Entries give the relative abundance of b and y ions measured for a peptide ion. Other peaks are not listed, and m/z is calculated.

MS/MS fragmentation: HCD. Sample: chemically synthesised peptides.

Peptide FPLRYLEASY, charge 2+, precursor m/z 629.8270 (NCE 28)
<pre>
182.0812:83 (y1);
245.1284:8 (b2);
269.1132:100 (y2);
340.1503:12 (y3);
358.2125:2 (b3);
395.7342:3 (b6^2);
460.2554:27 (b7^2);
469.1929:6 (y4);
495.7740:32 (b8^2);
514.3137:8 (b4);
539.2900:22 (b9^2);
556.2928:24 (y9^2);
677.3770:5 (b5);
790.4610:23 (b6);
901.4414:5 (y7);
919.5036:51 (b7);
990.5407:71 (b8);
1014.5255:14 (y8);
1077.5728:40 (b9);
1111.5782:10 (y9)
</pre>

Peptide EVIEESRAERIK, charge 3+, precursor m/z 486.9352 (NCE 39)
<pre>
147.1128:6 (y1);
229.1183:5 (b2);
260.1969:2 (y2);
386.7430:2 (y6^2);
416.2980:5 (y3);
430.2591:32 (y7^2);
494.7803:33 (y8^2);
545.3406:3 (y4);
559.3016:100 (y9^2);
615.8437:83 (y10^2);
665.3779:6 (y11^2)
</pre>

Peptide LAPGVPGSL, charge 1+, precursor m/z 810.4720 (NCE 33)
<pre>
219.1339:7 (y2);
276.1554:4 (y3);
339.2027:7 (b4);
373.2082:100 (y4);
438.2711:7 (b5);
472.2766:3 (y5);
626.3508:16 (y7)
</pre>

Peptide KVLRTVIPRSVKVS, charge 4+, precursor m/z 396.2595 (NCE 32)
<pre>
106.0499:28 (y1);
205.1183:7 (y2);
228.1707:2 (b2);
333.2133:2 (y3);
349.2396:2 (b6^2);
386.7374:2 (y7^2);
417.2750:10 (b11^3);
443.2794:2 (y8^2);
452.2892:11 (y12^3);
459.9733:2 (b12^3);
485.3120:29 (y13^3);
492.9961:3 (b13^3);
532.3586:1 (b9^2);
575.8746:29 (b10^2);
625.4088:100 (b11^2);
689.4563:13 (b12^2);
697.4719:1 (b6);
772.4676:2 (y7)
</pre>

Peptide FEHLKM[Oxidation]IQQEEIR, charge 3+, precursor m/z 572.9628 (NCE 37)
<pre>
175.1190:55 (y1);
277.1183:18 (b2);
288.2030:99 (y2);
328.1818:1 (b5^2);
401.6995:6 (b6^2);
414.1772:62 (b3);
417.2456:38 (y3);
458.2415:4 (b7^2);
522.2708:2 (b8^2);
527.2612:26 (b4);
546.2882:75 (y4);
595.8135:8 (y9^2);
652.3556:7 (y10^2);
655.3562:16 (b5);
674.3468:100 (y5);
720.8850:6 (y11^2);
802.4053:53 (y6);
915.4757:25 (b7);
1043.5343:1 (b8);
1062.5248:7 (y8);
1190.6198:3 (y9);
1303.7039:1 (y10)
</pre>

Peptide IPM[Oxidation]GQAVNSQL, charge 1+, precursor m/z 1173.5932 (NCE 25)
<pre>
211.1441:2 (b2);
260.1605:2 (y2);
347.1925:2 (y3);
358.1795:2 (b3);
415.2010:2 (b4);
461.2354:4 (y4);
543.2595:35 (b5);
560.3038:4 (y5);
614.2966:52 (b6);
631.3409:7 (y6);
713.3651:100 (b7);
759.3995:5 (y7);
816.4210:16 (y8);
827.4080:55 (b8);
914.4400:31 (b9);
963.4564:19 (y9);
1042.4987:62 (b10);
1060.5092:64 (y10)
</pre>

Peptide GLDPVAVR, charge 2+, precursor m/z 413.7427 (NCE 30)
<pre>
171.1128:34 (b2);
175.1190:13 (y1);
271.1765:38 (y5^2);
274.1874:5 (y2);
286.1397:8 (b3);
328.6899:3 (y6^2);
345.2245:27 (y3);
383.1925:2 (b4);
444.2929:23 (y4);
541.3456:100 (y5);
656.3726:28 (y6)
</pre>

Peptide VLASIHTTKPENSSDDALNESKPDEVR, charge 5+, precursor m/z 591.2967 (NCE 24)
<pre>
213.1598:50 (b2);
274.1874:19 (y2);
403.2299:3 (y3);
415.7220:9 (y7^2);
480.2433:6 (y8^2);
537.2647:38 (y9^2);
593.8068:12 (y10^2);
615.3097:38 (y5);
629.3253:9 (y11^2);
667.9714:9 (y18^3);
686.8388:100 (y12^2);
744.3522:19 (y13^2);
778.0348:19 (y21^3);
787.8683:9 (y14^2);
823.7211:16 (y22^3);
830.4366:3 (y7);
831.3843:3 (y15^2);
848.4128:9 (b16^2);
861.4158:3 (y23^3);
883.9314:12 (b17^2);
888.4058:3 (y16^2);
1001.4534:3 (y18^2)
</pre>

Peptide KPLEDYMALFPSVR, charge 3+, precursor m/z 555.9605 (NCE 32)
<pre>
175.1190:7 (y1);
229.6397:21 (y4^2);
274.1874:1 (y2);
303.1739:6 (y5^2);
339.2391:1 (b3);
361.2194:8 (y3);
458.2722:100 (y4);
583.3086:5 (b5);
605.3406:41 (y5);
718.4246:17 (y6);
746.3719:18 (b6);
789.4617:12 (y7);
877.4124:14 (b7);
948.4495:28 (b8);
1061.5336:16 (b9);
1208.6021:1 (b10)
</pre>